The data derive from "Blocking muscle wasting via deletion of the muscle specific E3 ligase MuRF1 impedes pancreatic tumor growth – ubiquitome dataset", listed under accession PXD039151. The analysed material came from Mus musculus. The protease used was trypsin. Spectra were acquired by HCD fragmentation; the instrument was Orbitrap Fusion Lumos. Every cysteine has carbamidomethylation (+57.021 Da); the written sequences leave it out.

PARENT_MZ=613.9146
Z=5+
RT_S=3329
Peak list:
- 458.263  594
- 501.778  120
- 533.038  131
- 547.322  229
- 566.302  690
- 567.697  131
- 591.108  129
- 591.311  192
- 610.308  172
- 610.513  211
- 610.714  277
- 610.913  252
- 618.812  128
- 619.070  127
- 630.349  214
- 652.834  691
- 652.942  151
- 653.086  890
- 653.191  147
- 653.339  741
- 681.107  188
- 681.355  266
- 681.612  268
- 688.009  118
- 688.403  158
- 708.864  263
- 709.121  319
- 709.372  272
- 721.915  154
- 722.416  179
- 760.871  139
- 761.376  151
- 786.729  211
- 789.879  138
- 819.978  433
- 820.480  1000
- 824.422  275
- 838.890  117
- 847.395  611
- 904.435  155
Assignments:
ion	m/z
y8^2+	501.778
y9^2+ +E	566.302
y10^2+ +K	630.349
y11^3+ +L	458.263
y20^3+	786.729
y21^3+ +L	824.422
b14^2+	789.879
b15^2+ +D	847.395
b15-NH3^2+	838.890
precursor-H2O^5+	610.308
precursor-NH3^5+	610.513
precursor-NH3^5+ iso1	610.714
precursor-NH3^5+ iso2	610.913
Putative IDs:
1. DTQLHLDDALRGQDDLKEQLAMVERR	highly likely, 90%
Mods: none | Precursor error: +0.2 ppm | Share of listed intensity explained: 33% | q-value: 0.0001 | Taxon: Mus musculus